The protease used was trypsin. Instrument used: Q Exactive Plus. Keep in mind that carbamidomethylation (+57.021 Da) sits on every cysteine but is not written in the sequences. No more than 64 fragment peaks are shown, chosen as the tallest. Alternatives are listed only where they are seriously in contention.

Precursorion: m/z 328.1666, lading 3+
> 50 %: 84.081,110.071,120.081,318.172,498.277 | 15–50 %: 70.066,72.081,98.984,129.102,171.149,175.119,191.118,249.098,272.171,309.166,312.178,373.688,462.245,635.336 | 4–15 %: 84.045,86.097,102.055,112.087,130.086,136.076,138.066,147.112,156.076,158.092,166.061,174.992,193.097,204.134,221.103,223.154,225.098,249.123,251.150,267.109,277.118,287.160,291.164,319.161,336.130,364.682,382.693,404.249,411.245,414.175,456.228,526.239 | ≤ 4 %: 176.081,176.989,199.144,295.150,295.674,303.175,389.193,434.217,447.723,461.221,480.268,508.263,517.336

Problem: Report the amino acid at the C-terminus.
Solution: R (arginine).

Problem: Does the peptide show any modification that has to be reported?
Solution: The answer is no.

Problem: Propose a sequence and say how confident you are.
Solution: AFEHSVHR - 0.99

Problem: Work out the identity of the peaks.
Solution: V immonium (72.081); E-H2O immonium (84.045); E immonium (102.055); H immonium (110.071); R-NH3 immonium (112.087); F immonium (120.081); y1-NH3 (158.092); y1 (175.119); a2 (191.118); internal-HS (225.098); internal-EH-H2O (249.098); internal-FE-CO (249.123); internal-EH (267.109); internal-FE (277.118); y2-NH3 (295.150); y5-H2O++ (309.166); y2 (312.178); y5++ (318.172); y6-H2O++ (373.688); y6++ (382.693); y3 (411.245); internal-FEH (414.175); y7++ (456.228); y4-H2O (480.268); y4 (498.277); y5 (635.336)

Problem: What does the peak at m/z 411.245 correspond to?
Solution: mz=411.245; ion=y3; description=the last 3 residues (VHR), charge 1+